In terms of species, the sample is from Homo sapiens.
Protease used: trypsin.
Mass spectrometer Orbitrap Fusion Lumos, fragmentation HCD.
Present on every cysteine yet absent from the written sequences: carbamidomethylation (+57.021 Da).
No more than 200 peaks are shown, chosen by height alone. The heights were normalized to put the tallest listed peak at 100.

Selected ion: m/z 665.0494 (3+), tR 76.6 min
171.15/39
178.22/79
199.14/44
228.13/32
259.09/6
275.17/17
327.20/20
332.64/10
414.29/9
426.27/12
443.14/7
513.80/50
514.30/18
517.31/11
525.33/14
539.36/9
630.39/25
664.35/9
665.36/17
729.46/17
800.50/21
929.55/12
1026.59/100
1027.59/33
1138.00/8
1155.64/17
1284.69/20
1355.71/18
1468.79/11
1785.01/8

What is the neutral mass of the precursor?
Neutral mass = 3 × (m/z − 1.00728) = 1992.126 Da.

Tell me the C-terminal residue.
K, lysine.

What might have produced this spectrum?
VVVQVLAEEPEAVLK(gg)GAK (prob. 0.99)

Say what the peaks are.
171.15: a2+, 199.14: b2+, 228.13: internal VQ, 259.09: internal EE, 275.17: y3+, 327.20: internal VVQ, 426.27: b4+, 513.80: y9++, 514.30: y9++ M+1, 517.31: y4+, 525.33: b5+, 630.39: y5+, 729.46: y6+, 800.50: y7+, 929.55: y8+, 1026.59: y9+, 1027.59: y9+ M+1, 1155.64: y10+, 1284.69: y11+, 1355.71: y12+, 1468.79: y13+

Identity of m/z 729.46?
The signal at m/z 729.46 corresponds to y6+, namely the last 6 residues (VLKGAK), charge 1+.

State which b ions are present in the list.
b2, b4 and b5.

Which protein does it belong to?
Fatty acid synthase (FASN, P49327), residues 1852 to 1869.